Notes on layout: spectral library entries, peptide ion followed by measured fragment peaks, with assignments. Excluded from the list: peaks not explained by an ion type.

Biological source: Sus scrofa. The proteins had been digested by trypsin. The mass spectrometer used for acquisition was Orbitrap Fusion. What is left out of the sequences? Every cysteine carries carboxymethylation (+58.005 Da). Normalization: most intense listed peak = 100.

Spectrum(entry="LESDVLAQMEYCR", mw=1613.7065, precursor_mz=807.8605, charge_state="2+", mz_values=[175.118, 185.164, 213.158, 215.138, 243.132, 284.121, 302.134, 314.097, 330.165, 332.108, 336.133, 415.219, 427.182, 431.177, 445.192, 499.197, 516.265, 526.251, 544.262, 628.239, 629.348, 639.329, 657.342, 759.279, 869.333, 870.320, 887.339, 941.354, 958.376, 1054.435, 1071.460, 1170.531, 1285.557, 1372.586, 1501.630], intensity_values=[6, 2, 3, 28, 29, 2, 13, 3, 5, 6, 6, 9, 7, 7, 18, 10, 14, 6, 14, 14, 3, 2, 5, 28, 6, 8, 43, 2, 100, 5, 96, 20, 13, 45, 3], label=["y1", "int VL-CO", "int VL", "a2", "b2", "int SDV-H2O", "int SDV", "int ESD-H2O", "b3", "int ESD", "y2", "int SDVL", "b4-H2O", "int ESDV", "b4", "y3", "a5", "b5-H2O", "b5", "y4", "a6", "b6-H2O", "b6", "y5", "y6-H2O", "y6-NH3", "y6", "y7-NH3", "y7", "y8-NH3", "y8", "y9", "y10", "y11", "y12"])
Confidence in the match: 99%

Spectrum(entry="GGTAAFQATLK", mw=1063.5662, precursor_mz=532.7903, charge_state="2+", mz_values=[120.081, 129.102, 130.086, 143.081, 145.097, 147.113, 155.081, 173.092, 188.103, 198.087, 215.139, 216.098, 259.141, 260.197, 269.125, 287.135, 340.162, 354.212, 358.174, 361.246, 432.283, 466.765, 487.232, 495.276, 523.787, 543.311, 560.341, 615.292, 707.410, 778.447, 849.482], intensity_values=[5, 8, 7, 3, 5, 13, 8, 5, 4, 19, 3, 20, 4, 8, 34, 7, 23, 3, 7, 12, 17, 28, 6, 10, 28, 7, 23, 5, 91, 100, 31], label=["immonium F", "y1-H2O", "y1-NH3", "int AA", "int TA-CO", "y1", "int TA-H2O", "int TA", "a3", "b3-H2O", "int TL", "b3", "a4", "y2", "b4-H2O", "b4", "b5-H2O", "y6++", "b5", "y3", "y4", "y9-H2O++", "b6-H2O", "y10-H2O++", "parent-H2O++", "y5-NH3", "y5", "b7-H2O", "y6", "y7", "y8"])
Confidence in the match: 99%

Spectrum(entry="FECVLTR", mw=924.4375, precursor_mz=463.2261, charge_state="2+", mz_values=[102.055, 120.081, 175.119, 187.144, 215.139, 233.094, 249.123, 259.140, 261.091, 276.167, 277.118, 372.224, 389.251, 410.138, 438.134, 488.320, 631.320, 649.335, 760.366, 778.378], intensity_values=[3, 70, 9, 1, 2, 2, 57, 2, 3, 6, 25, 3, 17, 2, 5, 16, 3, 100, 6, 25], label=["immonium E", "immonium F", "y1", "int LT-CO", "int LT", "int CV-CO", "a2", "y2-NH3", "int CV", "y2", "b2", "y3-NH3", "y3", "a3", "b3", "y4", "y5-H2O", "y5", "y6-H2O", "y6"])
Confidence in the match: 99%

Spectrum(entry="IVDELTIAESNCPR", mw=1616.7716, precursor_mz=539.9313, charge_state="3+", mz_values=[157.133, 173.092, 175.119, 185.129, 185.165, 197.129, 201.087, 213.160, 215.139, 217.082, 243.134, 245.077, 255.146, 272.172, 344.146, 358.161, 408.668, 433.186, 457.232, 459.208, 530.208, 547.228, 570.314, 617.236, 634.264, 653.353, 671.361, 745.297, 746.284, 763.305, 766.434, 816.327, 834.343, 837.475, 947.426], intensity_values=[13, 8, 6, 4, 37, 5, 15, 10, 7, 10, 5, 14, 9, 23, 8, 10, 7, 23, 13, 10, 6, 24, 9, 5, 100, 55, 19, 17, 8, 83, 14, 9, 89, 6, 18], label=["int IA-CO", "int AE-CO", "y1", "int IA", "a2", "int LT-H2O", "int AE", "b2", "int LT", "int ES", "int EL", "int DE", "y2-NH3", "y2", "int VDE", "int DEL", "y7-H2O++", "y3", "b4", "int DELT", "y4-NH3", "y4", "b5", "y5-NH3", "y5", "b6-H2O", "b6", "y6-H2O", "y6-NH3", "y6", "b7-H2O", "y7-H2O", "y7", "b8-H2O", "y8"])
Confidence in the match: 99%